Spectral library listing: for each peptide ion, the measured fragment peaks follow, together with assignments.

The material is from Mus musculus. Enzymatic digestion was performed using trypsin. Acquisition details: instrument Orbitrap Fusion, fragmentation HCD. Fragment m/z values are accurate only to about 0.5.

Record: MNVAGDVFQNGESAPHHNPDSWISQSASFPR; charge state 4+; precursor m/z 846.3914
130.16/10
136.13/17
159.08/18 Imm-W
186.18/9
187.18/8
201.10/11
229.11/10 b2-NH3
246.09/94 b2
247.07/13
272.18/19 y2
285.17/9
343.17/11
345.21/44 b3
346.17/9
360.23/17
371.23/9
387.99/10
416.28/11 b4
419.29/9 y3
431.60/8
440.37/8 y8^2+
490.25/7
506.37/20 y4
577.35/23 y5
578.36/9 y5 isotope
591.47/8
664.42/43 y6
665.42/17 y6 isotope
670.36/8 b7-NH3
728.74/11
740.71/11
748.35/10
775.51/12
792.45/28 y7
793.43/11 y7 isotope
879.48/100 y8
880.46/47 y8 isotope
881.50/15
910.55/67
930.64/19
934.94/44
935.65/24
982.24/28 y17^2+
992.61/23 y9
1013.73/20 y28^3+
1014.46/17
1052.36/18
1053.12/21
1061.26/25 y19^2+
1085.82/25
1103.76/10
1153.94/18 y21^2+
1154.75/21
1178.75/11 y10
1187.69/16
1196.67/10
1202.77/10
1211.33/40 y22^2+
1212.27/15
1266.75/23
1275.35/14 y23^2+
1276.28/10
1348.88/18 y24^2+
1349.71/12
Conf.: 0.99

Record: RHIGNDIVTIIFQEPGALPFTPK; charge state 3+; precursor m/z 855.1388
129.12/25 a1 or y1-H2O
130.07/15
136.06/12
159.09/32
175.15/12
185.09/12
226.10/11
229.14/9
240.03/8
244.19/18 y2
276.15/13 b2-H2O
339.18/8
347.30/13 b6^2+
403.83/13 b7^2+
405.15/9
453.29/13 b8^2+
464.32/14 b4
494.93/89
503.86/46 b9^2+
506.56/100
551.33/31
560.48/35 b10^2+
584.52/19
589.34/40 y5
617.03/21 b11^2+
637.56/26
676.48/30
677.42/13
687.15/38
687.89/19
702.57/12 y6
743.35/22
744.06/17
760.63/9
768.57/11
799.07/12
819.12/22 b14^2+
836.74/27
837.44/20
882.66/19
894.18/39
927.56/88 y9
928.60/46 y9 isotope
943.52/18
966.59/17
988.32/24 b18^2+
994.61/16
1006.60/17 b9
1038.80/19
1042.19/14
1056.57/26 y10
1057.68/16 y10 isotope
1086.71/17
1100.24/13
1119.67/31 b10
1120.72/22 b10 isotope
1124.74/11
1158.78/13
1184.58/15 y11
1217.56/11
1232.66/21 b11
1233.70/11 b11 isotope
1331.72/16 y12
1332.72/13 y12 isotope
Conf.: 0.99

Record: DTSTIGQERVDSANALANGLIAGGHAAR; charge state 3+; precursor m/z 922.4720
129.14/8
136.06/8
175.13/10 y1
186.10/10
189.10/8 a2
217.09/11 b2
243.11/9
285.15/10
286.10/10
320.31/9 y7^2+
349.20/8
369.19/9
376.78/12 y8^2+
387.14/27 b4-H2O
405.15/10 b4
455.33/7
462.00/7 y10^2+
500.24/20 b5-H2O
501.37/10
511.28/14 y5
518.48/12
568.31/56 y6
569.23/13 y6 isotope
622.44/8
639.35/100 y7
640.41/35 y7 isotope
641.47/11
672.42/8
685.17/10
738.05/24 b14^2+
752.48/94 y8
753.41/34 y8 isotope
764.63/32 b15-H2O^2+
773.58/75 b15^2+
774.57/17
807.58/12
821.77/9
823.01/13
830.11/15 b16^2+
865.54/30 y9
866.48/13 y9 isotope
914.17/37
916.97/32
951.22/55 b19^2+
951.98/21
1019.60/14 y11-NH3
1028.51/15
1035.63/10
1036.60/68 y11
1037.60/33 y11 isotope
1090.58/15 y12-NH3 or b22-H2O^2+
1107.63/72 y12
1108.62/44 y12 isotope
1116.81/20
1122.92/18
1124.90/53 y23^2+
1125.80/16
1202.68/12 b11 or y13-H2O
1203.66/12 y13-NH3
1220.71/17 y13
1221.72/9 y13 isotope
1225.55/10 b25^2+
1297.55/16
1360.67/10 b13
Conf.: 0.99